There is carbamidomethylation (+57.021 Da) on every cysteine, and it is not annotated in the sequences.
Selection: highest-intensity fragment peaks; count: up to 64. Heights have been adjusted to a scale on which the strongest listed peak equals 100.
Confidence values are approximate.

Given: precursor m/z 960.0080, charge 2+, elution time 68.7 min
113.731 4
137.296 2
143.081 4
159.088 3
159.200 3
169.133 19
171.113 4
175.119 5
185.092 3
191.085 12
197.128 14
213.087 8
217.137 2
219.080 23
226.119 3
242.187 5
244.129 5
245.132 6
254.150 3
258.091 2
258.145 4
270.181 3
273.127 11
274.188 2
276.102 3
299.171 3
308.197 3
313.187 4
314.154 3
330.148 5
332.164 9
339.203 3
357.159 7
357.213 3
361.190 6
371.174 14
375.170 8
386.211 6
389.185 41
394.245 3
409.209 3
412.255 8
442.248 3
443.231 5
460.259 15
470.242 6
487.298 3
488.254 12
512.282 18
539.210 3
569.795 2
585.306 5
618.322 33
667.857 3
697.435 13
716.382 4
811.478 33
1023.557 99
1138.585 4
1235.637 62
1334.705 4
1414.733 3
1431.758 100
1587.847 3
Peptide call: SMIGVPVPDPDNPINVVR (confidence 99%)
Mods: none
Error: +1.7 ppm
Backbone bonds with an ion: 13 of 17
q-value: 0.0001
Organism: Dehalobacter restrictus
Precursor neutral mass: 1918.001 Da
Order not shown by the fragments: S1-M2, P10-D11, P13-I14, N15-V16
What each peak is:
* 175.119 = y1+
* 274.188 = y2+
* 487.298 = y4+
* 697.435 = y6+
* 811.478 = y7+
* 1023.557 = y9+
* 512.282 = y9++
* 1138.585 = y10+
* 569.795 = y10++
* 1235.637 = y11+
* 618.322 = y11++
* 1334.705 = y12+
* 667.857 = y12++
* 1431.758 = y13+
* 716.382 = y13++
* 1587.847 = y15+
* 219.080 = b2+
* 332.164 = b3+
* 389.185 = b4+
* 488.254 = b5+
* 585.306 = b6+
* 1414.733 = y13-NH3+
* 314.154 = b3-H2O+
* 371.174 = b4-H2O+
* 470.242 = b5-H2O+
* 191.085 = a2+
* 361.190 = a4+
* 460.259 = a5+
* 169.133 = int. VP-CO
* 171.113 = int. IG
* 185.092 = int. PD-CO
* 197.128 = int. VP
* 213.087 = int. PD
* 217.137 = int. MI-CO
* 245.132 = int. MI
* 254.150 = int. GVP
* 270.181 = int. IGV
* 313.187 = int. NVV
* 409.209 = int. PVPD
* 539.210 = int. PDPDN

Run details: organism=Dehalobacter restrictus. The protease here was trypsin. Recorded with HCD fragmentation (instrument: Orbitrap Exploris 480).